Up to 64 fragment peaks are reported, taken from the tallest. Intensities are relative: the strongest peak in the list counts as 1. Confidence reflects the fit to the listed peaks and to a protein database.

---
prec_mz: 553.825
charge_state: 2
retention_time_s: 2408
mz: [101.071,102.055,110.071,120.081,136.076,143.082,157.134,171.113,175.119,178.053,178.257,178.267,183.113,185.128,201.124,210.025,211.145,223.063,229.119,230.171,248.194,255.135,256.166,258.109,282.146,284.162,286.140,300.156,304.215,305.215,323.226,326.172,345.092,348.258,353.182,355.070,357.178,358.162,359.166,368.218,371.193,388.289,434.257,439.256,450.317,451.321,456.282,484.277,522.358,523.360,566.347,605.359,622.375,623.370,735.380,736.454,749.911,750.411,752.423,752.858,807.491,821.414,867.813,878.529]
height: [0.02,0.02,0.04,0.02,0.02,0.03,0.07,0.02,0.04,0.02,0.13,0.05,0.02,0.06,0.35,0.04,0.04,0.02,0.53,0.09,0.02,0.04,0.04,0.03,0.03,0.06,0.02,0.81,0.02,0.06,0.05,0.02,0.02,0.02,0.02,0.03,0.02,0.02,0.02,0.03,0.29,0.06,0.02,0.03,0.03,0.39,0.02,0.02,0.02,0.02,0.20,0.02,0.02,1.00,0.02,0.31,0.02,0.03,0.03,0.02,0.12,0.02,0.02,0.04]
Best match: DLAALGDK(+304.21), 99%
Elemental formula: C42[13C]7H84N10[15N]2O16
Calculated mass: 1105.6304 Da
Matched intensity: 78%
Cleavages seen: 6 of 7
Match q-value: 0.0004
Source protein: Spectrin alpha chain, non-erythrocytic 1 (Sptan1, P16546)
Location: 1281-1288
Organism: Mus musculus
Observed mass: 1105.635 Da
Residues whose order the peaks leave open: D1-L2
Annotation: 143.082: int AA, 157.134: int LA-28, 171.113: int LG, 185.128: int LA, 201.124: a2, 229.119: b2, 256.166: int LAA, 282.146: b3-18, 286.140: int LGD, 300.156: b3, 305.215: intact tag, 353.182: b4-18, 357.178: int ALGD, 371.193: b4, 451.321: y1, 456.282: a5, 484.277: b5, 566.347: y2, 605.359: y3-18, 623.370: y3, 736.454: y4, 807.491: y5, 878.529: y6

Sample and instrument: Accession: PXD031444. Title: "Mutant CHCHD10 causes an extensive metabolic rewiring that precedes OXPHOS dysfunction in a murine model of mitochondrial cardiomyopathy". The biological material was derived from Mus musculus. Sample conditions: material: heart. The enzyme used for digestion was trypsin. Recorded with HCD fragmentation (instrument: Orbitrap Fusion Lumos).